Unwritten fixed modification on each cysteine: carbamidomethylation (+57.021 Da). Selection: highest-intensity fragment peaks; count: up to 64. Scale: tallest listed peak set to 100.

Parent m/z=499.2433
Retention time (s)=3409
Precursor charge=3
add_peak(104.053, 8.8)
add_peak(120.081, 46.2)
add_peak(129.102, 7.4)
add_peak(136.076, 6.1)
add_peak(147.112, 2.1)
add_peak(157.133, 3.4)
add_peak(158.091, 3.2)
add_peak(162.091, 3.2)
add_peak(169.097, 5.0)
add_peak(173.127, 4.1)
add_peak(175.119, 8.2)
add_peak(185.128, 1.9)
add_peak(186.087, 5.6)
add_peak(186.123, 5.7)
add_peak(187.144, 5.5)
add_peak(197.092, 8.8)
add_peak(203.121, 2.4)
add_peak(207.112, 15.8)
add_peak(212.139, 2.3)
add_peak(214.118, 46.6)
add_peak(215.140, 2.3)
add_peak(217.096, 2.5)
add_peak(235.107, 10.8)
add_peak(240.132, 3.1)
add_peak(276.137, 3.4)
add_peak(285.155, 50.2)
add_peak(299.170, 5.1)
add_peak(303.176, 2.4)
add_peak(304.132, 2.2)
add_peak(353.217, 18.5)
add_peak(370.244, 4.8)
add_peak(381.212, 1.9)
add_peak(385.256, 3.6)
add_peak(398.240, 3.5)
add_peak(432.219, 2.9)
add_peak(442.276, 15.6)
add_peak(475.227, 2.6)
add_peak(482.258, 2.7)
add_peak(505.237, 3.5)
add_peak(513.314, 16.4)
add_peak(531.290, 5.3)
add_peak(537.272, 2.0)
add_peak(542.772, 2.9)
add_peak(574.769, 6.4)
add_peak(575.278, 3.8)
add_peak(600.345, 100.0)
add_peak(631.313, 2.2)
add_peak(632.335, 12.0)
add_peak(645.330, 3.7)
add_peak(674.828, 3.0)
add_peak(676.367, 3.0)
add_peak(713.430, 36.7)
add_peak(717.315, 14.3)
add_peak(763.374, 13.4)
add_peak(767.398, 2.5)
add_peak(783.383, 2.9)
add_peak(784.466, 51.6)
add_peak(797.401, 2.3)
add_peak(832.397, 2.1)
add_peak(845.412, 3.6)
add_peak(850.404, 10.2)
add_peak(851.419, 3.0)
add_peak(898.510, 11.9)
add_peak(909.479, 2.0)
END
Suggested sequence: FSIGVM[Oxidation]KPDGSGER 0.99
Mods: oxidation on M6; Molecular formula: C63H102N18O22S; Calculated monoisotopic mass: 1494.7137 Da; Matched intensity: 21%; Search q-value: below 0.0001; Order not fixed by the main ion series: G4-M6, P8-D9, G10-E13
Fragment ions: y1 at 175.119 | y5 at 505.237 | y7 at 717.315 | y8 at 845.412 | y11 2+ at 574.769 | y12 2+ at 631.313 | y13 2+ at 674.828 | b2 at 235.107 | y1-NH3 at 158.091 | y11-CH4SO 2+ at 542.772 | b2-H2O at 217.096 | a2 at 207.112 | int. GVM[Oxidation] at 304.132 | Imm-M at 104.053 | Imm-F at 120.081
Likely also present: VNAISAGPIR (2+), giving b2 at 214.118 | b3 at 285.155 | y3 at 385.256 | b4 at 398.240 | y4 at 442.276 | y5 at 513.314 | y6 at 600.345 | y7 at 713.430 | y8 at 784.466 | y9 at 898.510

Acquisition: Proteolysis: trypsin. Measured on Orbitrap Exploris 480 (HCD).